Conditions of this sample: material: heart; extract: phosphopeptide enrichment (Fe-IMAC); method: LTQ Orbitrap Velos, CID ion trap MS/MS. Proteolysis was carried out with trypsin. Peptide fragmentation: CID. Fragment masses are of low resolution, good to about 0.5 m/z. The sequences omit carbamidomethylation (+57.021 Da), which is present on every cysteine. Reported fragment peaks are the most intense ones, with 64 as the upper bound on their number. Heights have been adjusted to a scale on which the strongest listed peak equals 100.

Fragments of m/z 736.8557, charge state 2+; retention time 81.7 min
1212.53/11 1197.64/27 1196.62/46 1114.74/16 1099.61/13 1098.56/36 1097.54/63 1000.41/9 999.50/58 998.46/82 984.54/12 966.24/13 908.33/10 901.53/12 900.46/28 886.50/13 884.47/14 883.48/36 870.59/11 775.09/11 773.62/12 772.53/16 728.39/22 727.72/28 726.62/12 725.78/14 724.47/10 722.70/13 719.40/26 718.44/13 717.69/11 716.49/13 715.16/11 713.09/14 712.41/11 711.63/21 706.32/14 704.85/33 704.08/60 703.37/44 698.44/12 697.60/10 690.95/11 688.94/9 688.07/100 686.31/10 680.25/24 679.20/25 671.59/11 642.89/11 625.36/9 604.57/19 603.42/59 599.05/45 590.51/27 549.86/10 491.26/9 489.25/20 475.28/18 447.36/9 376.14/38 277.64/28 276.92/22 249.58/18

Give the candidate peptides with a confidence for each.
LYVVDS[Phospho]INDLNK
Estimated probability: 99%

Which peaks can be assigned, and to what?
376.14 b3 | 447.36 a4 | 475.28 b4 | 489.25 y4 | 590.51 b5 | 599.05 y10++ | 603.42 y5 | 604.57 y5 isotope | 688.07 precursor-H3PO4++ | 698.44 y6-H2O | 716.49 y6 | 772.53 b7-H3PO4 | 870.59 b7 | 883.48 y7 | 884.47 y7 isotope | 886.50 b8-H3PO4 | 900.46 y8-H3PO4 | 901.53 y8-H3PO4 isotope | 984.54 b8 | 998.46 y8 | 999.50 y8 isotope | 1097.54 y9 | 1098.56 y9 isotope | 1114.74 b10-H3PO4 | 1196.62 y10 | 1197.64 y10 isotope | 1212.53 b10

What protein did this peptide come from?
Leucine-rich single-pass membrane protein 1 (Lsmem1, Q3UQS2), residues 19 to 30.

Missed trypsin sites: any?
Missed sites: 0.

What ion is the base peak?
The ion precursor-H3PO4++ gives the peak at m/z 688.07; it corresponds to the whole peptide after loss of phosphoric acid.

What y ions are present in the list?
y4, y5, y6, y7, y8, y9 and y10.